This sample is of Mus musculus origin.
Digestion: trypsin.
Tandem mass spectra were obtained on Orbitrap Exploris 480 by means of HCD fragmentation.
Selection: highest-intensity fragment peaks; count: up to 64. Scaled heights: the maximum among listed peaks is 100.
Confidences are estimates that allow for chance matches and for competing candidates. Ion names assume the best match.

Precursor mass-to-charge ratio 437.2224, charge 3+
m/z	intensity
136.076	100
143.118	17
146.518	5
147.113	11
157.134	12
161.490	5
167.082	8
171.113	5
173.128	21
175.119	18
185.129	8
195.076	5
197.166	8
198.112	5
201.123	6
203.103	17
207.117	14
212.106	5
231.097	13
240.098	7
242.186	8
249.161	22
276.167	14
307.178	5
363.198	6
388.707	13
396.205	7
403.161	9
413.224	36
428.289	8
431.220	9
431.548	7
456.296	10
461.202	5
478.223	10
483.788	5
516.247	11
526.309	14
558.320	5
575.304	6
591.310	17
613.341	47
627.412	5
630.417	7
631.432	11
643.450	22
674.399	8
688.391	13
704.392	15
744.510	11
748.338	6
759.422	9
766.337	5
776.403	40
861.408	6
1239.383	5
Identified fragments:
imm. Y 136.076
SI-CO internal 173.128
y1 175.119
y3-H2O^2 198.112
SI internal 201.123
y3^2 207.117
b2-H2O 240.098
y2 276.167
y5^2 307.178
y6^2 388.707
y3-NH3 396.205
b3-H2O 403.161
y3 413.224
precursor-H2O^3 431.220
precursor-NH3^3 431.548
b4-H2O 516.247
y4 526.309
y9^2 591.310
y5 613.341
b6-H2O 766.337
y6 776.403
Assignment: QEYIYSIHTR, 0.99
PTMs: none | Theoretical neutral mass: 1308.6463 Da | Precursor error: -0.7 ppm | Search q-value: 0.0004 | From protein: Epididymis-specific alpha-mannosidase (Man2b2, O54782) | Species: Mus musculus | Measured neutral mass: 1308.645 Da | Cleavage: one end was not made by the enzyme | Residues the ladder does not order: E2-I4